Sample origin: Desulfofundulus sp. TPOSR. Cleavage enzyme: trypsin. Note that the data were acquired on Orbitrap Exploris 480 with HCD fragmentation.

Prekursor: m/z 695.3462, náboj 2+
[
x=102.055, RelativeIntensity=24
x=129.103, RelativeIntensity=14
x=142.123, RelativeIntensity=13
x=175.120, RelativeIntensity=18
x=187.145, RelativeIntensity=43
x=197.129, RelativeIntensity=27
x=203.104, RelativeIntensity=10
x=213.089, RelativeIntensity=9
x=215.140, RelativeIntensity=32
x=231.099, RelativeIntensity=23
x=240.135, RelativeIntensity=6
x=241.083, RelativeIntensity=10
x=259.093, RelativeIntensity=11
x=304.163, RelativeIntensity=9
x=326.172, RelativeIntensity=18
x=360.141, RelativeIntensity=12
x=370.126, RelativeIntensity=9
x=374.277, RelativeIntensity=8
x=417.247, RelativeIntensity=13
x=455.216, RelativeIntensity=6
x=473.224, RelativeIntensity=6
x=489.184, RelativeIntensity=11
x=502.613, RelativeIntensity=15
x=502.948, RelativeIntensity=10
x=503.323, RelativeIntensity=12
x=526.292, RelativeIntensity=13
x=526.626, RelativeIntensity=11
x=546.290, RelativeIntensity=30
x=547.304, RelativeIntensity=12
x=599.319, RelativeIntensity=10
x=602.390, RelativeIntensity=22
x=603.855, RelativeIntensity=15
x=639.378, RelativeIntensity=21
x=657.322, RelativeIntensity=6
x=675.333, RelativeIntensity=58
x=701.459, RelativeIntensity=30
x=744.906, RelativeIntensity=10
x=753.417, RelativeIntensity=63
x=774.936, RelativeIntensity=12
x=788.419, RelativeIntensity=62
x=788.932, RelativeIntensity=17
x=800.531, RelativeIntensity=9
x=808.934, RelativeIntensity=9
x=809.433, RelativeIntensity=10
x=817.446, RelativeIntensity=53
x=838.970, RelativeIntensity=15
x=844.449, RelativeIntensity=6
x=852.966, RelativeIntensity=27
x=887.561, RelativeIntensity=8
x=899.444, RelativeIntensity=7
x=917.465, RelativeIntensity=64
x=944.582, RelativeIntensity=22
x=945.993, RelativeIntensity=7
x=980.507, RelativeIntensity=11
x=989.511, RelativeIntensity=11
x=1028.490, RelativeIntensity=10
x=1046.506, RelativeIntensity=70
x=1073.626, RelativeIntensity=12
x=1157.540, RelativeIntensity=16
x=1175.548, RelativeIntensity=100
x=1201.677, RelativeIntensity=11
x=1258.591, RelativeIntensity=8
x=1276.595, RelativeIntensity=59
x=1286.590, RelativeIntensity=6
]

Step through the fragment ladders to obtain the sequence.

The uncharged mass of the precursor at m/z 695.3462 (2+) is 1388.678 Da.

y ladder as read from the C-terminus, with water plus a proton (19.018) as the base:
y1 175.120: +156.102 = R
y2 304.163: +129.043 = E
y3 417.247: +113.084 = L/I
y4 546.290: +129.043 = E
y5 675.333: +129.043 = E
y6 788.419: +113.086 = L/I
y7 917.465: +129.046 = E
y8 1046.506: +129.041 = E
y9 1175.548: +129.042 = E
y10 1276.595: +101.047 = T
From the last y ion up to MH+: 113.09 = L/I

b ions: N-terminus first, starting mass one proton (1.007):
b2 215.140: +214.133 = perhaps L/I + T (order unknown)
b4 473.224: +258.084 = maybe E + E

The spectrum matches ITEEELEELER, whose calculated mass is 1388.667 Da. These steps cannot tell L from I.

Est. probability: 99%
Ions assigned: imm. E (102.055) | y1 (175.120) | a2 (187.145) | b2-H2O (197.129) | internal TE-CO (203.104) | internal TE-H2O (213.089) | b2 (215.140) | internal TE (231.099) | internal EE-H2O (241.083) | internal EE (259.093) | y2 (304.163) | b3-H2O (326.172) | internal TEE (360.141) | y3 (417.247) | b4-H2O (455.216) | b4 (473.224) | internal TEEE (489.184) | y4 (546.290) | y5-H2O (657.322) | y5 (675.333) | y6 (788.419) | y7-H2O (899.444) | y7 (917.465) | y8-H2O (1028.490) | y8 (1046.506) | y9-H2O (1157.540) | y9 (1175.548) | y10-H2O (1258.591) | y10 (1276.595)
Probable second peptide in the scan: RALEEPLRQIANNAGAEGSVVVEKVK [z=4] - y3 (374.277) | y4 (503.323) | b5 (599.319) | y5 (602.390) | y6 (701.459) | y7 (800.531) | y8 (887.561) | y9 (944.582) | y10 (1073.626) | y12 (1201.677)